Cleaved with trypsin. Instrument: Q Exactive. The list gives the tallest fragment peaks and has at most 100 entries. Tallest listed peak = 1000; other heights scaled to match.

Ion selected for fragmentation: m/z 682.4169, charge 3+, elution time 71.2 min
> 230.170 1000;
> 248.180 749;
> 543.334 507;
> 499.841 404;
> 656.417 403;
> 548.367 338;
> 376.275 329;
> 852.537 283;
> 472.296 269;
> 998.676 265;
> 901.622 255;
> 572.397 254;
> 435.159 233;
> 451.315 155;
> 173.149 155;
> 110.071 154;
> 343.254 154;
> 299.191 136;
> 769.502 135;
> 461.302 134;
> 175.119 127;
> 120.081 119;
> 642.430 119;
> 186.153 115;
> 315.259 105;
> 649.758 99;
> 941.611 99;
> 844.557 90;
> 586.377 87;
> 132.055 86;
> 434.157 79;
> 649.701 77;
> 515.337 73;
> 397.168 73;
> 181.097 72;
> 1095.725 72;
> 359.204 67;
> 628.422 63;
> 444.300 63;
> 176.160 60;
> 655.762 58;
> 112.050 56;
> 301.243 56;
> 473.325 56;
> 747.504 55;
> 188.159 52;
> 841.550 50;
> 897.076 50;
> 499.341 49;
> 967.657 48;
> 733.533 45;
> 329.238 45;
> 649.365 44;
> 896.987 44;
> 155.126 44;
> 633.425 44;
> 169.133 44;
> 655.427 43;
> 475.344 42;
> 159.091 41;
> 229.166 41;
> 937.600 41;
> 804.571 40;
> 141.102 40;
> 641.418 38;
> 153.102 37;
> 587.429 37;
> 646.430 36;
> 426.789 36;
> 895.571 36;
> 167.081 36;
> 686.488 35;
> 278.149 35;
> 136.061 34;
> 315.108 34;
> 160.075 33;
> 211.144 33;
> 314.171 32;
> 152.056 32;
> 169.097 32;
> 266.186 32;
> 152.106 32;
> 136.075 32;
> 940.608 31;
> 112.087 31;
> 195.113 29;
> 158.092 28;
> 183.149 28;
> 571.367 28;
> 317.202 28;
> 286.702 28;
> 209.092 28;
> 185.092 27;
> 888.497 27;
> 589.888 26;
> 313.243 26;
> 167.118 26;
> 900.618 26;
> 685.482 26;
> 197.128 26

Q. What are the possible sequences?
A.
- [+229.1629]-LEAIIT[+79.9663]PPPAK[+229.1629]K[+229.1629] (high)

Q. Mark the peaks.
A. [(230.170, "intact tag"), (543.334, "b3"), (499.841, "y5++"), (656.417, "b4"), (548.367, "y6++"), (376.275, "y1"), (852.537, "b6-H3PO4"), (472.296, "b2"), (998.676, "y5"), (901.622, "y4"), (451.315, "y4++"), (343.254, "b1"), (769.502, "b5"), (315.259, "a1"), (649.758, "precursor-H3PO4+++"), (515.337, "a3"), (1095.725, "y6"), (628.422, "a4"), (444.300, "a2"), (733.533, "y2"), (804.571, "y3"), (646.430, "y8-H3PO4++"), (314.171, "internal EAI"), (589.888, "y7-H3PO4++")]

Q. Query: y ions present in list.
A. y1, y2, y3, y4, y5 and y6.

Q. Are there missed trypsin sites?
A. 1 found, after K11.

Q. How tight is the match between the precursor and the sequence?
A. Error -0.8 ppm vs. calculated m/z 682.4175.